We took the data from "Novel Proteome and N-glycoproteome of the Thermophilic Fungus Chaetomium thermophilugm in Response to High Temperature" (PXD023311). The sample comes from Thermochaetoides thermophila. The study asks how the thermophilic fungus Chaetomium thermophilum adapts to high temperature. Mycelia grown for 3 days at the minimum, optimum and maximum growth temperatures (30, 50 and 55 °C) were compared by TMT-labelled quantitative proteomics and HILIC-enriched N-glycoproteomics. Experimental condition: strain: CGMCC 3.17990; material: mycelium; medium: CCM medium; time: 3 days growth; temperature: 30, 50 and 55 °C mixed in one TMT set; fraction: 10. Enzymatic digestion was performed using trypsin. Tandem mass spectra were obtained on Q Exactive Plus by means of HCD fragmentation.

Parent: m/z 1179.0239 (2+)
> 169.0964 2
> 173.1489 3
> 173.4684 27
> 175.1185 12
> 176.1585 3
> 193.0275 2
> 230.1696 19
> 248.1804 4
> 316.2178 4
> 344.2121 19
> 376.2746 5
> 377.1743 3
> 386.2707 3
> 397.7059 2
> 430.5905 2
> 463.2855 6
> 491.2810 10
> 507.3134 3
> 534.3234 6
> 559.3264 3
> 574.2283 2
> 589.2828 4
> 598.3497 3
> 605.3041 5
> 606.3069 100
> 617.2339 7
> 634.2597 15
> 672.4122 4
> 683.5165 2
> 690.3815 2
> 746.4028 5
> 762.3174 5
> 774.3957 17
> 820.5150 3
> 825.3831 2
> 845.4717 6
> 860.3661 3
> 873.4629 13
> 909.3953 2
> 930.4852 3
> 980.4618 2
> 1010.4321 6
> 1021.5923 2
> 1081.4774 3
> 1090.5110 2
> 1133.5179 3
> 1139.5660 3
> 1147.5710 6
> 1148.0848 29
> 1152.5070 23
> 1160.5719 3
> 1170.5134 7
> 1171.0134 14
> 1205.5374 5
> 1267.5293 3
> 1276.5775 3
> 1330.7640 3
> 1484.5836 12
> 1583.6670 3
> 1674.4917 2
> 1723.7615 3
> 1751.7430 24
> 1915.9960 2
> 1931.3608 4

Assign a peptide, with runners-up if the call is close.
[+229.1629]-NFDPAVGC[+57.0215]DAATFQPC[+57.0215]SDR
Chance of being right: 0.99

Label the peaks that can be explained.
175.12 (y1) | 377.17 (y3) | 634.26 (y5) | 762.32 (y6) | 1010.43 (y8) | 1081.48 (y9) | 1152.51 (y10) | 1267.53 (y11) | 1484.58 (y13) | 1751.74 (y16) | 344.21 (b1) | 491.28 (b2) | 606.31 (b3) | 774.40 (b5) | 873.46 (b6) | 930.49 (b7) | 1090.51 (b8) | 1205.54 (b9) | 1276.58 (b10) | 617.23 (y5-NH3) | 589.28 (b3-NH3) | 316.22 (a1) | 463.29 (a2) | 746.40 (a5) | 845.47 (a6) | 1170.51 (precursor-NH3++) | 169.10 (int(PA)) | 230.17 (intact tag) | 1171.01 (precursor-NH3++ isotope)

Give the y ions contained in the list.
y1, y3, y5, y6, y8, y9, y10, y11, y13 and y16.